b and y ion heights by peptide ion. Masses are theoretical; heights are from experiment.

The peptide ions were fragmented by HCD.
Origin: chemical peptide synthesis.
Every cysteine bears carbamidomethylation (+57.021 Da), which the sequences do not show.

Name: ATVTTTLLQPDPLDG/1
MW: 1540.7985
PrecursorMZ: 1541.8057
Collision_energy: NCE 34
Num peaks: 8
173.092 56 b2
304.150 84 y3
373.208 176 b4
401.203 999 y4
516.230 89 y5
575.304 99 b6
613.283 421 y6
688.388 124 b7

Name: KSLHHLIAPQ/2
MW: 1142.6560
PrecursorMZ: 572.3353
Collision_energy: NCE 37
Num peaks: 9
147.076 266 y1
244.129 999 y2
315.166 127 y3
358.714 30 b6++
466.277 67 b4
603.336 75 b5
716.420 119 b6
829.504 76 b7
900.541 99 b8

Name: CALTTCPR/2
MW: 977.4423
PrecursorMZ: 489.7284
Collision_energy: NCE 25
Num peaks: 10
175.119 21 y1
232.075 642 b2
272.172 79 y2
345.159 389 b3
432.202 112 y3
446.207 91 b4
533.250 378 y4
634.298 832 y5
747.382 999 y6
818.419 116 y7